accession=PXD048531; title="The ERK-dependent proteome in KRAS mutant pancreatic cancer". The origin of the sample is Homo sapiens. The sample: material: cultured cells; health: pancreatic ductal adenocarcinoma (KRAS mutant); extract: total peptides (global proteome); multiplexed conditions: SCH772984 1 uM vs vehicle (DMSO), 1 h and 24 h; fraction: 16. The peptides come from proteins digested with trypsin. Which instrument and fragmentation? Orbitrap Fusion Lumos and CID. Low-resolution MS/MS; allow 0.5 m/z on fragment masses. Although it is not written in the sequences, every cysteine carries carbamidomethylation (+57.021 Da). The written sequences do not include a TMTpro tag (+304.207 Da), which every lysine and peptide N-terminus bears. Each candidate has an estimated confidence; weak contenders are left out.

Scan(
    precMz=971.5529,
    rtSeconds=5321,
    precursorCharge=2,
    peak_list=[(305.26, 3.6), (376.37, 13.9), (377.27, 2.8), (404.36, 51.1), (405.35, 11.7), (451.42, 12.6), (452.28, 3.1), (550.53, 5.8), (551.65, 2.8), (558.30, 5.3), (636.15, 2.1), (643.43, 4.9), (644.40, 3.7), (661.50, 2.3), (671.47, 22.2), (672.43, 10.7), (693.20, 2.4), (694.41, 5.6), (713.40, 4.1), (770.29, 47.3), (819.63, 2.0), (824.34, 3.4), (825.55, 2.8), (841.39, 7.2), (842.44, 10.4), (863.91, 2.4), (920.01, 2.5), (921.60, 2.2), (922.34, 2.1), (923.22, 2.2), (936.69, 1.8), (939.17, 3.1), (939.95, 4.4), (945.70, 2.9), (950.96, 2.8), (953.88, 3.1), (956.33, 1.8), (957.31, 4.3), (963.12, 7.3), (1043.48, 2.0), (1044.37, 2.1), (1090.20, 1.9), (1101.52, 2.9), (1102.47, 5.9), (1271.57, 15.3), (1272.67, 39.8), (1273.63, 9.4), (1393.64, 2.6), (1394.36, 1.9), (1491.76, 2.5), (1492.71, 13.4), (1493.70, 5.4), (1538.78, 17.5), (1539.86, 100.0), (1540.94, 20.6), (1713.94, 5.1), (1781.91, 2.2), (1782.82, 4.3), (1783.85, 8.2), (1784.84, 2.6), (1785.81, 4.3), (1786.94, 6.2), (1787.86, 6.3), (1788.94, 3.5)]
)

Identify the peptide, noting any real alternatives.
VPGLPMSDQYVK
Probability correct: 0.99
Close rivals: none close

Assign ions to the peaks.
376.37	a1+
404.36	b1+
405.35	b1+ isotope
451.42	y1+
452.28	y1+ isotope
550.53	y2+
551.65	y2+ isotope
558.30	b3+
643.43	a4+
671.47	b4+
672.43	b4+ isotope
713.40	y3+
770.29	y11++
824.34	y4-NH3+
841.39	y4+
1043.48	y6+
1101.52	b8+
1271.57	y8+
1491.76	b11+
1538.78	y11+